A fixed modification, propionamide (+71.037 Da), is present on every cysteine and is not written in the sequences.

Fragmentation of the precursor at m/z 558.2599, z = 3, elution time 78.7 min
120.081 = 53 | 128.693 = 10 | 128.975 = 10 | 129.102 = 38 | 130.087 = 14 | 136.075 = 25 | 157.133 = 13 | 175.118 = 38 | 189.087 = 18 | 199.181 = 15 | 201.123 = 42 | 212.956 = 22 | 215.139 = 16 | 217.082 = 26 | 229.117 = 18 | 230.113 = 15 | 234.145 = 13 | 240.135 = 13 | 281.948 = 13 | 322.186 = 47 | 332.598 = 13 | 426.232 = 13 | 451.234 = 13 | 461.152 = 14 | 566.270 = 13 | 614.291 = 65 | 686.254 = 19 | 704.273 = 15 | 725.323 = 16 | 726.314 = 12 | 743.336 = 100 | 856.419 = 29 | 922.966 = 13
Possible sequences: {"SEEDVGSLIEYEFR": "99%"}
Modifications: none
Chemical formula: C73H109N17O28
Precursor error: -2.9 ppm
Matched intensity: 67%
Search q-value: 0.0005
Protein match: Integrin alpha-6 (ITGA6, E1BFQ6)
Position in protein: 861-874
Protein's organism: Bos taurus
Precursor neutral mass: 1671.758 Da
Labelled peaks:
y(1)	175.118
y(2)	322.186
y(3)	451.234
y(4)	614.291
y(5)	743.336
y(6)	856.419
b(2)	217.082
b(4)	461.152
b(7)	704.273
y(5)-18	725.323
y(5)-17	726.314
b(7)-18	686.254
a(2)	189.087
SL internal	201.123
Imm-F	120.081
Imm-Y	136.075

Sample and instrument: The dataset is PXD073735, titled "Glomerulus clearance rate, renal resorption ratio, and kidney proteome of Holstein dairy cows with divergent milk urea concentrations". Taxonomy: Bos taurus. The sample: strain: German Holstein; material: kidney cortex and medulla; medium: total mixed ration, 15% crude protein. Protein cleavage by trypsin. Run on Q Exactive HF.